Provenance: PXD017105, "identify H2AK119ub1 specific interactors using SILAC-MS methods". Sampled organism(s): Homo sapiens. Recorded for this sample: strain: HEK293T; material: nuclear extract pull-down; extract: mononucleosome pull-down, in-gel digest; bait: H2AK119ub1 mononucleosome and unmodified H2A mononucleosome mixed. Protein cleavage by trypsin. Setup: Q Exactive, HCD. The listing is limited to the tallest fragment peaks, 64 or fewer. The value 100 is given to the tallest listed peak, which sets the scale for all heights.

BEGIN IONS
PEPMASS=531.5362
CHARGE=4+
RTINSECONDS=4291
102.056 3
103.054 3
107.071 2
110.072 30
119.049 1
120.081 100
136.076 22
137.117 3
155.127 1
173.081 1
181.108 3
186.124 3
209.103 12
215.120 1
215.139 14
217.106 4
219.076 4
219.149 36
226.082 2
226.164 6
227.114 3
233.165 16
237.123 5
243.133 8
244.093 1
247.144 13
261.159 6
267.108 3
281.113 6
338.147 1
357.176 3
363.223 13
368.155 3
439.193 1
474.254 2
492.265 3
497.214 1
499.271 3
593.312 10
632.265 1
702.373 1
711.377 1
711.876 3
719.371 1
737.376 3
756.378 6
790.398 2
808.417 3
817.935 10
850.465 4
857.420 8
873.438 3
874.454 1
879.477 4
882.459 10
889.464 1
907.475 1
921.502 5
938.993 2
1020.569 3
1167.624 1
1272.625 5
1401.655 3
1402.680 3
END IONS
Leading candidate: VFLENVIR[+10.0083]DAVTYTEHAK[+8.0142] (99%)
Mods: a heavy SILAC label on R8 and a heavy SILAC label on K18
Elemental formula: C83[13C]12H149N19[15N]6O29
Monoisotopic mass: 2122.1178 Da
Cleavages seen: 12 of 17
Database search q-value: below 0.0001
Protein: Histone H4 (H4C1, P62805)
Residues: 61-78
Protein's organism: Homo sapiens
Order not fixed by the main ion series: V1-F2, N5-V6, I7-A10
Peaks accounted for: 102.056 imm. E, 110.072 imm. H, 120.081 imm. F, 136.076 imm. Y, 137.117 y1-H2O, 155.127 y1, 181.108 HA-CO internal, 209.103 HA internal, 215.139 LE-CO internal, 219.149 a2, 226.082 EN-H2O internal, 226.164 y2, 233.165 FL-CO internal, 243.133 LE internal, 244.093 EN internal, 247.144 b2, 261.159 FL internal, 267.108 EH internal, 338.147 EHA internal, 357.176 LEN internal, 363.223 y3, 368.155 TEH internal, 439.193 TEHA internal, 474.254 y4-H2O, 492.265 y4, 593.312 y5, 702.373 b6, 711.377 y12(2+), 756.378 y6, 817.935 y14(2+), 857.420 y7, 873.438 y15-H2O(2+), 882.459 y15(2+), 938.993 y16(2+), 1167.624 b10